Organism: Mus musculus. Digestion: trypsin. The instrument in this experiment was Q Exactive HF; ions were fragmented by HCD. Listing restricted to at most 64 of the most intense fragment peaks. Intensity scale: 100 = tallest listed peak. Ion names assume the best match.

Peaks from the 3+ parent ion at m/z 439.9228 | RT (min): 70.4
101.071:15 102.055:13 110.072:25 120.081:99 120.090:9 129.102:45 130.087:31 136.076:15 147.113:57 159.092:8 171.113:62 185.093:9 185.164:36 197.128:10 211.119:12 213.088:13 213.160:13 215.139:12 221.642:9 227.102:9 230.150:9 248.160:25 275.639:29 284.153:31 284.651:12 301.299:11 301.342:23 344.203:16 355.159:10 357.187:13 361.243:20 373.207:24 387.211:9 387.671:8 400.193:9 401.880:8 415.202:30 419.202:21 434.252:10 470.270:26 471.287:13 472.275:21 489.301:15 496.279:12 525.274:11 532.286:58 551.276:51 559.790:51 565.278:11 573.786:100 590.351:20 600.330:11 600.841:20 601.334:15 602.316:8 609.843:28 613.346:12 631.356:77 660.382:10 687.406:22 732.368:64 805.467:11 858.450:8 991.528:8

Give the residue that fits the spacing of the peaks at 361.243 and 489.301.
The difference is 128.058, which corresponds to glutamine (Q), residue mass 128.059.

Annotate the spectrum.
y1 (147.113); y2 (248.160); y3 (361.243); y4 (489.301); y5 (590.351); y6 (687.406); y6(2+) (344.203); y10(2+) (609.843); b2 (213.160); b5 (631.356); y1-H2O (129.102); y1-NH3 (130.087); y2-H2O (230.150); y4-H2O (471.287); y4-NH3 (472.275); y10-H2O(2+) (600.841); y10-NH3(2+) (601.334); b5-H2O (613.346); a2 (185.164); parent-NH3(3+) (434.252); internal RFD (419.202); internal LRFD (532.286); imm(Q) (101.071); imm(F) (120.081)

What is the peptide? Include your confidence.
{"VLRFDPTQLTK": 0.99}

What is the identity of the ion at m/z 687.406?
At m/z 687.406: y6, corresponding to the last 6 residues (PTQLTK), charge 1+.